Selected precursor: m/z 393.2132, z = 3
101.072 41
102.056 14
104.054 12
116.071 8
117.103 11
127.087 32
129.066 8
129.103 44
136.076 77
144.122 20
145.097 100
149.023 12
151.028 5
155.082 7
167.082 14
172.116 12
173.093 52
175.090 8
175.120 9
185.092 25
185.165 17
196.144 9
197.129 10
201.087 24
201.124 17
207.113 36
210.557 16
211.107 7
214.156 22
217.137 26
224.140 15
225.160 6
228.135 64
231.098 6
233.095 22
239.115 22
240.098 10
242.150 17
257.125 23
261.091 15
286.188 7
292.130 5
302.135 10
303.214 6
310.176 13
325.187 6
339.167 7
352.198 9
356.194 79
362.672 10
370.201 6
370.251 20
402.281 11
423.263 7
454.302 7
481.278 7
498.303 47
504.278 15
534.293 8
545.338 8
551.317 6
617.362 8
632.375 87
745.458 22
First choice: TAEMISE[Methyl]VRK (confidence 90%)
PTMs: methylation on E7; Error: +0.4 ppm; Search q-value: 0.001; Taxon: Bacillus subtilis
Interpreted peaks: 145.097 (a2), 632.375 (y5), 173.093 (b2), 129.103 (y1-H2O), 745.458 (y6), 102.056 (E immonium), 104.054 (M immonium), 402.281 (y3), 302.135 (b3), 545.338 (y4), 286.188 (y2-NH3), 155.082 (b2-H2O), 303.214 (y2)

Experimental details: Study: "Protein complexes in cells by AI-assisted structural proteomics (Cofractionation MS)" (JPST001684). Source organism: Bacillus subtilis subsp. subtilis str. 168. Sample conditions: strain: 168. Protein cleavage by trypsin. Acquisition instrument: Q Exactive.